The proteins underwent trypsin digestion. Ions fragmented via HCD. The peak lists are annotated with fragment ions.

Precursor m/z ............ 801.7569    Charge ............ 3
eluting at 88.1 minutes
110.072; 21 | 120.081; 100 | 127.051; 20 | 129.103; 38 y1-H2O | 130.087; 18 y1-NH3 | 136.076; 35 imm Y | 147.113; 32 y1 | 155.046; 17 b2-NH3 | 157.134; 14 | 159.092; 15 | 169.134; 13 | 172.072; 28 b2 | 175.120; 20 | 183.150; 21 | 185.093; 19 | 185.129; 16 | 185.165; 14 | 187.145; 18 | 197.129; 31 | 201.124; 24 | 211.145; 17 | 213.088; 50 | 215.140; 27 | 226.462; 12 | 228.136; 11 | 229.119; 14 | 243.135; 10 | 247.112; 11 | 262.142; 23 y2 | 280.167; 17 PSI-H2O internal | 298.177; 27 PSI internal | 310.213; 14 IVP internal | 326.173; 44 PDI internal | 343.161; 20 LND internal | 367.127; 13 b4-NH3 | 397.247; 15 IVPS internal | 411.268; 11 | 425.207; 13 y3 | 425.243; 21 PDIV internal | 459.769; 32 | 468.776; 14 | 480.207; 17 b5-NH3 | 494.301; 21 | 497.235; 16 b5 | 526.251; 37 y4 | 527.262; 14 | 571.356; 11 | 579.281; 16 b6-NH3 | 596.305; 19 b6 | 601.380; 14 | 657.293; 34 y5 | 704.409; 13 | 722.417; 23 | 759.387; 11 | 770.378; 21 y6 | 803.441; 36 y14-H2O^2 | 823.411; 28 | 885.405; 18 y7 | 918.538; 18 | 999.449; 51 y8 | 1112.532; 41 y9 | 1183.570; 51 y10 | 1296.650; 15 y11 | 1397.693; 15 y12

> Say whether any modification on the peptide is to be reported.
None.

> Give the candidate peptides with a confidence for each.
#1 GNPDIVPSILTLALNDIMTYDK - near certain, 99%

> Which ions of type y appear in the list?
y1, y2, y3, y4, y5, y6, y7, y8, y9, y10, y11 and y12.